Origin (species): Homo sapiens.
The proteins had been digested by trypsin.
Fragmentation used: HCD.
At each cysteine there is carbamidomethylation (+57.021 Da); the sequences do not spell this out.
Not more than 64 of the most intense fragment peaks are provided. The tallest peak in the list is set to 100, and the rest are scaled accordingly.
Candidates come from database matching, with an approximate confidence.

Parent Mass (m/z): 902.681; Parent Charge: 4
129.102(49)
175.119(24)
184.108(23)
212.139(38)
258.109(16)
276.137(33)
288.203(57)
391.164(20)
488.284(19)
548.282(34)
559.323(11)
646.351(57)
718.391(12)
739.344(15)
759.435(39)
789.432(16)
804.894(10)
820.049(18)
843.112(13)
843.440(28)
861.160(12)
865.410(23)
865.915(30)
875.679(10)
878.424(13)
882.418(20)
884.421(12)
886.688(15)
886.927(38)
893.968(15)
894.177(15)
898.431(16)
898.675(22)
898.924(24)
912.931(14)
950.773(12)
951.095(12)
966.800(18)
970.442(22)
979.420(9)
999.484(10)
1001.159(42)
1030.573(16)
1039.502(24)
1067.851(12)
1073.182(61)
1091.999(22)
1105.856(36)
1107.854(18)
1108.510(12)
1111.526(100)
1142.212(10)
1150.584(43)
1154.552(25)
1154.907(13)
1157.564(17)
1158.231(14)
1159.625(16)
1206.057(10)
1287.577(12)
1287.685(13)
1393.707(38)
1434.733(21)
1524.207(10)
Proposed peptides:
- M[Oxidation]KDTDSEEEIREAFRVFDKDGNGYISAAELR | 0.90
Theoretical neutral mass: 3606.6897 Da; Share of listed intensity explained: 51%; Backbone bonds with an ion: 14 of 30; Order taken from the database: S6-E9, I10-D18, K19-D20, G21-Y24, A28-E29
Fragment assignments: 175.119 [y1 +R], 288.203 [y2 +L], 488.284 [y4 +AE], 559.323 [y5 +A], 646.351 [y6 +S], 759.435 [y7 +I], 1150.584 [y11], 1393.707 [y13 +KD], 843.112 [y22+++], 1001.159 [y26+++], 1039.502 [y27+++ +D], 1073.182 [y28+++ +T], 1111.526 [y29+++ +D], 865.915 [y30++++ +K], 276.137 [b2 +M[Oxidation]K], 391.164 [b3 +D], 820.049 [b20+++], 212.139 [b2-CH4SO], 898.431 [p-NH3++++], 843.440 [y22+++ isotope], 898.675 [p-NH3++++ isotope], 898.924 [p-NH3++++ 2nd isotope]